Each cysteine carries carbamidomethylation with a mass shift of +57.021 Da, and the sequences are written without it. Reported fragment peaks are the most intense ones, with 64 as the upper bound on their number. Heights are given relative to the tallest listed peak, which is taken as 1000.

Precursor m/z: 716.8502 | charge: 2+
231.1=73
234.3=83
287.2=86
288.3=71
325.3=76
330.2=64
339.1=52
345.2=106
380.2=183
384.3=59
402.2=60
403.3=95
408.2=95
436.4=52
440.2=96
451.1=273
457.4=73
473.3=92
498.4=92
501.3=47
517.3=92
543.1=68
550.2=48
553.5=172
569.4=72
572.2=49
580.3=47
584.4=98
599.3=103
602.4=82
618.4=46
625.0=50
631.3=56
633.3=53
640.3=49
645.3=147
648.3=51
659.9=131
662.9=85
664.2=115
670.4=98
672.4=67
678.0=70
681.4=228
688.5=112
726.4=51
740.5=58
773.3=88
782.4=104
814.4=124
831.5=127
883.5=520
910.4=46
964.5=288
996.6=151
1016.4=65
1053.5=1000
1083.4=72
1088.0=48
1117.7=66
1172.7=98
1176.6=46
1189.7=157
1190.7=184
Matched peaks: y2 (288.3), b3 (380.2), b5 (550.2), b6-18 (633.3), y11^2 (659.9), y6 (782.4), y7 (883.5), b9-18 (964.5), y8 (996.6), y9 (1053.5), y10-18 (1172.7), y10 (1190.7)
Candidates:
* NQHGLTSEDYIR, 99%
Modifications: none
Theoretical neutral mass: 1431.6743 Da
Intensity explained: 39%
Observed mass: 1431.686 Da
Stretches of unproven order: S7-Y10, I11-R12

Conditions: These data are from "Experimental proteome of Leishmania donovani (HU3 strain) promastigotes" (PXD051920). The sample under study is from Leishmania donovani. Deep proteome profiling of Leishmania donovani HU3 promastigotes used for proteogenomic re-annotation of the genome, including new protein-coding genes, N-terminal extensions and post-translational modifications. A single cultured sample was digested by different procedures (S-Trap or in-gel, trypsin or chymotrypsin) and analysed by LC-MS/MS; there are no experimental groups. Sample conditions: strain: HU3; material: promastigote cells; time: mid-logarithmic growth phase; medium: RPMI with 10% fetal bovine serum and hemin. Proteins were digested with trypsin. Analysis was carried out on LTQ Orbitrap Velos. Fragments were measured at unit resolution, so match them within 0.5 m/z.